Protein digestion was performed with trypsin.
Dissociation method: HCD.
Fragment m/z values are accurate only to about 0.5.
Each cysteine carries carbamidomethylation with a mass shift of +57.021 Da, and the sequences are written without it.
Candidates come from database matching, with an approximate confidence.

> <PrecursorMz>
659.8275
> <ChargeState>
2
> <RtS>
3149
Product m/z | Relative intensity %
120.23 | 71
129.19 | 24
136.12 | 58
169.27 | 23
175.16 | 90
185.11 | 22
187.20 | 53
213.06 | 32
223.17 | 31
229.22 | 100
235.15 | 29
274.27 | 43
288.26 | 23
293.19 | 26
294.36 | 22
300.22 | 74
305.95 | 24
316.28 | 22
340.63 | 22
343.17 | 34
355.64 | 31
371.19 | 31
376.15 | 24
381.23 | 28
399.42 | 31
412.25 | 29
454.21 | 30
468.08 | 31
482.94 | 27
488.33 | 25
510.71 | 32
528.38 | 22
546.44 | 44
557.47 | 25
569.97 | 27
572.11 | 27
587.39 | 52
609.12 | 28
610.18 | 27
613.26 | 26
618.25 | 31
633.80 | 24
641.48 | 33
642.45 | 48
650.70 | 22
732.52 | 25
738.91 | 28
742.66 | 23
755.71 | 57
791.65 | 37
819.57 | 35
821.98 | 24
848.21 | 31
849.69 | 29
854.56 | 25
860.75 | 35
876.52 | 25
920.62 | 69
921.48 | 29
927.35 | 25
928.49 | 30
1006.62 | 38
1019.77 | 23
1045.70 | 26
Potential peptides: {"EGLVESSEVDVR": "almost certain"}
PTMs: none
Chemical formula: C54H91N15O23
Monoisotopic mass: 1317.6412 Da
Precursor error: -0.6 ppm
Share of listed intensity explained: 28%
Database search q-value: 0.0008
Source protein: Transcription regulator PadR N-terminal domain-containing protein (DR_2629, Q9RR68)
Protein positions: 54-65
Taxon: Deinococcus radiodurans
Order taken from the database: E1-G2, S6-E8, V9-D10
Labelled peaks:
| m/z | ion |
|---|---|
| 175.16 | y1 |
| 274.27 | y2 |
| 488.33 | y4 |
| 791.65 | y7 |
| 920.62 | y8 |
| 1019.77 | y9 |
| 510.71 | y9++ |
| 187.20 | b2 |
| 300.22 | b3 |
| 399.42 | b4 |
| 528.38 | b5 |
| 1045.70 | b10 |
| 169.27 | b2-H2O |
| 381.23 | b4-H2O |
| 921.48 | y8 isotope |